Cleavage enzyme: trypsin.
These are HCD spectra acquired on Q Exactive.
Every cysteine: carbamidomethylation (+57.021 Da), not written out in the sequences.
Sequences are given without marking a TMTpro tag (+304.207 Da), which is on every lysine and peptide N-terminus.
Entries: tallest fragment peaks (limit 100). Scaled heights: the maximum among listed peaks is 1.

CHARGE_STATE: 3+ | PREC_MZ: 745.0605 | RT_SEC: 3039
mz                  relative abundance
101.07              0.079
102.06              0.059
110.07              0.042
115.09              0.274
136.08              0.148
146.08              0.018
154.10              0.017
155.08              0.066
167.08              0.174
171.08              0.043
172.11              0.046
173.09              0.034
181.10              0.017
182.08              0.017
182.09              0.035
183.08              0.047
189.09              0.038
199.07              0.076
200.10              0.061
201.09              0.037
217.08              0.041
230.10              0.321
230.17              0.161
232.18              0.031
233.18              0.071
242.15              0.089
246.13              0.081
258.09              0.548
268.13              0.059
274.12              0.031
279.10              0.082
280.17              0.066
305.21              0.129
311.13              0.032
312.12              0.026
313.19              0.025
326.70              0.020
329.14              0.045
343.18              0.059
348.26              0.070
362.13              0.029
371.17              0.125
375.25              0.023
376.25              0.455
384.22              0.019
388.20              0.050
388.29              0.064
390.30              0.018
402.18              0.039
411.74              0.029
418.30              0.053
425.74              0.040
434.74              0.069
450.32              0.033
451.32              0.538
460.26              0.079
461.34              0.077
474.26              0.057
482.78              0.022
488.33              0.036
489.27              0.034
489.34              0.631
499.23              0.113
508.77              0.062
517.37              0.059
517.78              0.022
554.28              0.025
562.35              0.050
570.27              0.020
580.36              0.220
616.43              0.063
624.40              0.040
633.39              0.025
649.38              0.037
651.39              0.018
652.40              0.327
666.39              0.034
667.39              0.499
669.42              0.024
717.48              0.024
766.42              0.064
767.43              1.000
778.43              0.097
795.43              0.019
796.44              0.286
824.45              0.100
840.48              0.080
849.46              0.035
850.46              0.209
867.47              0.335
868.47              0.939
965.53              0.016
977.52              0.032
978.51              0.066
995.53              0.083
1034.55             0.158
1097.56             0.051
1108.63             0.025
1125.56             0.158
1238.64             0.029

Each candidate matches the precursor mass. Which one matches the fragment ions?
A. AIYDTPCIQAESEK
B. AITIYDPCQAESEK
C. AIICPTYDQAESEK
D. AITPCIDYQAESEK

A: AIYDTPCIQAESEK.

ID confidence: near certain, 99%
Fragment ions:
y1 451.32
y2 580.36
y3 667.39
y4 796.44
y5 867.47
y6 995.53
y7 1108.63
b1 376.25
b2 489.34
b3 652.40
b4 767.43
b5 868.47
b6 965.53
b7 1125.56
b8 1238.64
y2-H2O 562.35
y3-H2O 649.38
y4-H2O 778.43
y5-H2O 849.46
y6-H2O 977.52
y6-NH3 978.51
y6-H2O++ 489.27
b5-H2O 850.46
a1 348.26
a2 461.34
a3 624.40
a5 840.48
a7 1097.56
QA-CO internal 172.11
AE-CO internal 173.09
AE-H2O internal 183.08
DT-CO internal 189.09
DT-H2O internal 199.07
QA internal 200.10
AE internal 201.09
DT internal 217.08
PC-CO internal 230.10
IQ internal 242.15
CI-CO internal 246.13
PC internal 258.09
CI internal 274.12
YD internal 279.10
QAE-H2O internal 311.13
IQA internal 313.19
QAE internal 329.14
PCI internal 371.17
CIQ internal 402.18
PCIQ internal 499.23
PCIQA internal 570.27
imm. Q 101.07
imm. E 102.06
imm. Y 136.08
intact tag 305.21